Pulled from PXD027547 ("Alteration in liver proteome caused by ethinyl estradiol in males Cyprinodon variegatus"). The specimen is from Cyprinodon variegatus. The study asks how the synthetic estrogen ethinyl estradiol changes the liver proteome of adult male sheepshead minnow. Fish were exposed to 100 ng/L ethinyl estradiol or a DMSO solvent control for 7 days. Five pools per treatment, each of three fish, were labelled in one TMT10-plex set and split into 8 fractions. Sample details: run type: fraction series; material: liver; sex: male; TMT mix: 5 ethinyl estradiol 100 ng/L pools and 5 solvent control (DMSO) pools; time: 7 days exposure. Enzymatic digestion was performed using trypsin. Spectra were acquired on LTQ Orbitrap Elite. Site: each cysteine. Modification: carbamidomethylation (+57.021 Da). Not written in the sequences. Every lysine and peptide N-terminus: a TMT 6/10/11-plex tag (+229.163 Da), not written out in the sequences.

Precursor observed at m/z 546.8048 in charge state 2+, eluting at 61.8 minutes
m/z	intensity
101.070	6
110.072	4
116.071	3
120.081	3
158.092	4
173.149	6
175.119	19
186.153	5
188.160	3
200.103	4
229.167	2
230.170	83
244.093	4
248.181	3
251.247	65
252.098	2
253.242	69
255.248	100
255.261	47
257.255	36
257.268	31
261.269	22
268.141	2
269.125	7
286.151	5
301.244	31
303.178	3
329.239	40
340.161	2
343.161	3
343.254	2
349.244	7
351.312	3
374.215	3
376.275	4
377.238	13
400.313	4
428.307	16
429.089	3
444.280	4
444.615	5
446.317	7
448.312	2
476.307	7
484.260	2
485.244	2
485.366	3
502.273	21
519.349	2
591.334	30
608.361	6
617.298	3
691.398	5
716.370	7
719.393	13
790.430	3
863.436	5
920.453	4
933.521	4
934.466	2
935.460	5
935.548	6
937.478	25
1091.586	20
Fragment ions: cleaved tag = 230.170, b3 = 591.334, y4 = 502.273, y1 = 175.119, b4 = 719.393, b1 = 377.238, b2 = 476.307, y6 = 716.370, a1 = 349.244, imm(Q) = 101.070, y2-NH3 = 286.151, a4 = 691.398, y1-NH3 = 158.092, imm(F) = 120.081, y5 = 617.298, b5 = 790.430, y3 = 374.215, y2 = 303.178, a2 = 448.312, y4-NH3 = 485.244, y4-H2O = 484.260
Shortlist:
1) FVDQAQR - confident
Precursor error: +2.2 ppm | Intensity explained: 28% | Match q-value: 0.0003 | Precursor neutral mass: 1091.595 Da